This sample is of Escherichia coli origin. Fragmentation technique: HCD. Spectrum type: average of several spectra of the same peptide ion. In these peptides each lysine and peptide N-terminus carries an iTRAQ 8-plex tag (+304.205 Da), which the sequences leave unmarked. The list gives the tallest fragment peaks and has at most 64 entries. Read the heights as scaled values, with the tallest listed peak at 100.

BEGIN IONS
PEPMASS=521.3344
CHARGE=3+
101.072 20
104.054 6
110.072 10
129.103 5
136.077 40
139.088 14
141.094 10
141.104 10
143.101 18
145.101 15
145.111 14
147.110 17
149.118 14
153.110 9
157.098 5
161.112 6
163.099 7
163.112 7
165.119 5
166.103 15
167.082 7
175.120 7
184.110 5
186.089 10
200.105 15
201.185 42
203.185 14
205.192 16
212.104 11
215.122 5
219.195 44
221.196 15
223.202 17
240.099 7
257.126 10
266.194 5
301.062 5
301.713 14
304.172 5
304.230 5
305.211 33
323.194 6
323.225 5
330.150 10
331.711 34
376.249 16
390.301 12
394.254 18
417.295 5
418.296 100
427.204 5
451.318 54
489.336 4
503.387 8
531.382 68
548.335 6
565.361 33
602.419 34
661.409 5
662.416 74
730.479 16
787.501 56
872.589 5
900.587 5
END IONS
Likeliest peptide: LIAQGLPNK
Chance of being right: 0.99
Molecular formula: C57[13C]14H124N18[15N]2O18; Monoisotopic mass: 1560.9813 Da; Bond coverage: 8 of 8; Order taken from the database: none
Annotated peaks:
451.318  y1
565.361  y2
662.416  y3
331.711  y3++
418.296  b1
531.382  b2
602.419  b3
730.479  b4
787.501  b5
900.587  b6
548.335  y2-NH3
323.194  y3-NH3++
390.301  a1
503.387  a2
872.589  a6
184.110  internal-PN-CO
186.089  internal-QG
200.105  internal-AQ
212.104  internal-PN
257.126  internal-AQG
101.072  Imm-Q
305.211  tag ion